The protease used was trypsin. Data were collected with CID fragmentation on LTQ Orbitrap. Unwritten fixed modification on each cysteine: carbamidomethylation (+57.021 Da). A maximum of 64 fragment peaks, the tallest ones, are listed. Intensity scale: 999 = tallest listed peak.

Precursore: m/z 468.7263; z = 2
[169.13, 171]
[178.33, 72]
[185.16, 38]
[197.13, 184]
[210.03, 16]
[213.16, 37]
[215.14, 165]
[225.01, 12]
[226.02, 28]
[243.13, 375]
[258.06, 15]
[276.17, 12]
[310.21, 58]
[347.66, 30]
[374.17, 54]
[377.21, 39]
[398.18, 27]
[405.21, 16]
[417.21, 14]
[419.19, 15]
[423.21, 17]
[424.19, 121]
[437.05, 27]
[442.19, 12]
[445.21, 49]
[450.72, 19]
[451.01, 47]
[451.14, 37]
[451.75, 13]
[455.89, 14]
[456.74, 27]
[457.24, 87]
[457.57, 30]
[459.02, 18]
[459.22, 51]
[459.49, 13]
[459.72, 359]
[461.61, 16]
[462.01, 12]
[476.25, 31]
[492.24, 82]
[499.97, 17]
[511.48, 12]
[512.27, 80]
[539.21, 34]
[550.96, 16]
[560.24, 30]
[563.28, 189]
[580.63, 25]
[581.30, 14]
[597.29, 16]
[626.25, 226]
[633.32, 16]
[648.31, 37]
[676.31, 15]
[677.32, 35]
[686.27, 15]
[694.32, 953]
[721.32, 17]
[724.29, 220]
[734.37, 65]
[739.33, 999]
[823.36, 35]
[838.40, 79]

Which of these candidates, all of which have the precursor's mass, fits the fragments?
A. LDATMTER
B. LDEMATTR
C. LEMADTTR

C: LEMADTTR. The number of matched b and y ions is 2 for A, 4 for B and 11 for C.

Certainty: near certain
Fragment assignments: a2+ at 215.14 | b2+ at 243.13 | y2+ at 276.17 | y6++ at 347.66 | b3+ at 374.17 | y3+ at 377.21 | b4+ at 445.21 | parent-H2O++ at 459.72 | y4+ at 492.24 | b5+ at 560.24 | y5+ at 563.28 | y6-H2O+ at 676.31 | y6+ at 694.32 | y7+ at 823.36